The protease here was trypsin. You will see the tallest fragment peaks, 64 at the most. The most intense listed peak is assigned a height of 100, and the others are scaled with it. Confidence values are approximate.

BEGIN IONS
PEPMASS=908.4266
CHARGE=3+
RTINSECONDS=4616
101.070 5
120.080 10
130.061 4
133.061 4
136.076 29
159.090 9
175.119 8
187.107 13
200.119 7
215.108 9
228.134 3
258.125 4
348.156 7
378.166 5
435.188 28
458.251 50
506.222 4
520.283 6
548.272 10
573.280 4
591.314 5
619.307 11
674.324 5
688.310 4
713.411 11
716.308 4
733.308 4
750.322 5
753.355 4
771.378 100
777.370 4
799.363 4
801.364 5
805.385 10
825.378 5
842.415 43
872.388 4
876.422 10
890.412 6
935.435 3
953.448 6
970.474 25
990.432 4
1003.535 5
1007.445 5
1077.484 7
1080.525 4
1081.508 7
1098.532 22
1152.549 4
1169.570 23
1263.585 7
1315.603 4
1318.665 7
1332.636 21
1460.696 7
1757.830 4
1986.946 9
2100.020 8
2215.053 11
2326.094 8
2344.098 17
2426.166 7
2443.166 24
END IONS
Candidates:
1) DVYGIAWASNWQYAQQAPTDPWR	confident
PTMs: none; Precursor error: +0.6 ppm; Explained intensity: 69%; Observed mass: 2722.258 Da; Order not shown by the fragments: D1-Y3, S9-W11, P21-W22
Marked peaks: immonium Q = 101.070, immonium Y = 136.076, immonium W = 159.090, y1+ = 175.119, a2+ = 187.107, int. AW = 258.125, b3+ = 378.166, b4+ = 435.188, y3+ = 458.251, b5+ = 548.272, y4+ = 573.280, a6+ = 591.314, b6+ = 619.307, y5+ = 674.324, y6+ = 771.378, b7+ = 805.385, y7-NH3+ = 825.378, y7+ = 842.415, y14-NH3++ = 872.388, b8+ = 876.422, y8-NH3+ = 953.448, y8+ = 970.474, y9-H2O+ = 1080.525, y9-NH3+ = 1081.508, y9+ = 1098.532, y10-NH3+ = 1152.549, y10+ = 1169.570, b11+ = 1263.585, y11-NH3+ = 1315.603, y11+ = 1332.636, y12+ = 1460.696